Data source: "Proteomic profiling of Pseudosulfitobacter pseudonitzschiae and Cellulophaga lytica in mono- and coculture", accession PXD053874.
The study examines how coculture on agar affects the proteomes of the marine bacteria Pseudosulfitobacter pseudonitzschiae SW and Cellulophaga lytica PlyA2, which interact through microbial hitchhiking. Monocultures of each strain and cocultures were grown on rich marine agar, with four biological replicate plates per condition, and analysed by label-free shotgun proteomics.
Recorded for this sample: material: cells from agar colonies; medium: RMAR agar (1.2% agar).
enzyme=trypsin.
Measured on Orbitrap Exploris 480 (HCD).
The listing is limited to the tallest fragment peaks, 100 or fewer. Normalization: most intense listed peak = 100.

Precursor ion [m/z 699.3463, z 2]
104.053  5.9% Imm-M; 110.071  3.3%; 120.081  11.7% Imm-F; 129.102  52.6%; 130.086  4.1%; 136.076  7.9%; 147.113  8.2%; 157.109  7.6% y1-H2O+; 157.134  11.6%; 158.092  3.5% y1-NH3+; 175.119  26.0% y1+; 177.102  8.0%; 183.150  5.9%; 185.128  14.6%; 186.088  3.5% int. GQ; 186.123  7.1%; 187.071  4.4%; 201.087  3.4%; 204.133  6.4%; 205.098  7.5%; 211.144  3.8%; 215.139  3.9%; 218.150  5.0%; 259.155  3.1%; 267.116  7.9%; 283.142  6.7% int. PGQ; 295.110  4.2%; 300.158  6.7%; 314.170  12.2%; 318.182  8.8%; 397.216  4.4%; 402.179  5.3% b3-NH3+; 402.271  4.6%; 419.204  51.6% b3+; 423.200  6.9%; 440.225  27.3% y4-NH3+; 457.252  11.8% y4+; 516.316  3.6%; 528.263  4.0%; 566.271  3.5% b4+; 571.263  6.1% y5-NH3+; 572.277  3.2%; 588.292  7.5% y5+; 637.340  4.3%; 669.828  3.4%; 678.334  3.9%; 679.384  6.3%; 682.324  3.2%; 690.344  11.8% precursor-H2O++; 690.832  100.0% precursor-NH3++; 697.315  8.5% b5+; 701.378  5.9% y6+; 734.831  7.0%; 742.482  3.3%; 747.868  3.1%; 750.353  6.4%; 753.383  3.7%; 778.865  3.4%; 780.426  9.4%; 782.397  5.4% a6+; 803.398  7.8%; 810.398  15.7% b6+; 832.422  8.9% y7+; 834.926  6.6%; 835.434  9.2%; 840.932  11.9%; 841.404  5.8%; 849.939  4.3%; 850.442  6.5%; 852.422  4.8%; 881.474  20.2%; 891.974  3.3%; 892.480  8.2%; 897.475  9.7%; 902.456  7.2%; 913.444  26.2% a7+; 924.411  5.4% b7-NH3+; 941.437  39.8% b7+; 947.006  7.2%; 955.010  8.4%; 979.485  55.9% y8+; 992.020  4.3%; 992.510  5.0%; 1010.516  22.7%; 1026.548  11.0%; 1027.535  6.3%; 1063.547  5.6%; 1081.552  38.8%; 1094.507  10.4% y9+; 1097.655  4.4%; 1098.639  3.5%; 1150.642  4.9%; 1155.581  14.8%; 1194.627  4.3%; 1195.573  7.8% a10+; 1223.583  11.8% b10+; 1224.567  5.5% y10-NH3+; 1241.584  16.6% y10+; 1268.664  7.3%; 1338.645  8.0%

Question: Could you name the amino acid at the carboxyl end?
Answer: That is arginine (R).

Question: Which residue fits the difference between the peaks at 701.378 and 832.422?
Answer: A gap of 131.044 fits methionine (M), residue mass 131.040.

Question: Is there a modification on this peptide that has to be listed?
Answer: The answer is no.

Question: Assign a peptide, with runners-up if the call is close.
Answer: {"RFDFMIMPGQR": 0.99}

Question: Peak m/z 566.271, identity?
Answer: The peak at m/z 566.271 is assigned to b4+, which represents the first 4 residues (RFDF), charge 1+.

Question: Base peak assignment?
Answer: The peak at m/z 690.832 is precursor-NH3++: the whole peptide after loss of ammonia.

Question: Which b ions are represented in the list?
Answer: b3, b4, b5, b6, b7 and b10.